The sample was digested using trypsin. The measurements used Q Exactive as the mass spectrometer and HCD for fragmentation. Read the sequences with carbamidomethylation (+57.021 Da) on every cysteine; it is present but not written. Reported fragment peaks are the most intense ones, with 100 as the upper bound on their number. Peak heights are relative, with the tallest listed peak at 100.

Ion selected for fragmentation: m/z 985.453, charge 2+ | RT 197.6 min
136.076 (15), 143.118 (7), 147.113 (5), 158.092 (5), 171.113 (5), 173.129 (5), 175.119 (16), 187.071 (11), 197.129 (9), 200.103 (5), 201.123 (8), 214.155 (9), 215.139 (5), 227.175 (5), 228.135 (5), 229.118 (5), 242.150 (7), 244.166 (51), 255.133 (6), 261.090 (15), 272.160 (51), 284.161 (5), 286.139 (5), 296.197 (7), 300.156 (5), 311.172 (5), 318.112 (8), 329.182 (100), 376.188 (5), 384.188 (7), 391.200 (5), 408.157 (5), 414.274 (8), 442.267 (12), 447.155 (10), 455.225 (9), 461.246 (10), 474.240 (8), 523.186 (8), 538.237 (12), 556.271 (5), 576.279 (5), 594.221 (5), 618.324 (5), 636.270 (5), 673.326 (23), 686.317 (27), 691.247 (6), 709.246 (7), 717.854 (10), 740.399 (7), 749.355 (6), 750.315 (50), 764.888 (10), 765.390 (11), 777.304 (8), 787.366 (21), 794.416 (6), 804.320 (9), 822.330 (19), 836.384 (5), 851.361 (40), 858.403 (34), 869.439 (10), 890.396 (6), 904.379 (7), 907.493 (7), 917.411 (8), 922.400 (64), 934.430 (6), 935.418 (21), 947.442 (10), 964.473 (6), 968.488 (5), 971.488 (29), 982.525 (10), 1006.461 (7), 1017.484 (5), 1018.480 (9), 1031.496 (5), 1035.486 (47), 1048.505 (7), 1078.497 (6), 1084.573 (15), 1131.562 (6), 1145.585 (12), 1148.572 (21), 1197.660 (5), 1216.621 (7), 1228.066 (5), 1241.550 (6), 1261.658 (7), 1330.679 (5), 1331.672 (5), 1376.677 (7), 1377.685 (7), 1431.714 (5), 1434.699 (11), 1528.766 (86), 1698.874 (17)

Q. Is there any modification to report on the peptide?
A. Yes, namely oxidation on M14 and oxidation on M15.

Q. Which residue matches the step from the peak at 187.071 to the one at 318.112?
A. Here the gap is 131.041, a match for methionine (M) with its residue mass of 131.040.

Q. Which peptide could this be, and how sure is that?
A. GEMEFDLLIATPDM[+15.9949]M[+15.9949]PK [almost certain]

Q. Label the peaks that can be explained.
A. 147.113 y1, 244.166 y2, 391.200 y3, 538.237 y4, 750.315 y6, 851.361 y7, 922.400 y8, 1035.486 y9, 1148.572 y10, 1261.658 y11, 1376.677 y12, 187.071 b2, 318.112 b3, 447.155 b4, 594.221 b5, 709.246 b6, 822.330 b7, 935.418 b8, 1048.505 b9, 474.240 y4-CH4SO, 686.317 y6-CH4SO, 787.366 y7-CH4SO, 858.403 y8-CH4SO, 971.488 y9-CH4SO, 1017.484 y9-H2O, 1084.573 y10-CH4SO, 1197.660 y11-CH4SO, 804.320 b7-H2O, 917.411 b8-H2O, 376.188 internal FDL, 408.157 internal MEF, 523.186 internal MEFD, 1377.685 y12+i

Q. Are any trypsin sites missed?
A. No missed sites.

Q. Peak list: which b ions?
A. b2, b3, b4, b5, b6, b7, b8 and b9.

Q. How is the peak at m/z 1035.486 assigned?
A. You are looking at y9 at m/z 1035.486, which corresponds to the last 9 residues (IATPDMMPK), charge 1+.

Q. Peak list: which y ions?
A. y1, y2, y3, y4, y6, y7, y8, y9, y10, y11 and y12.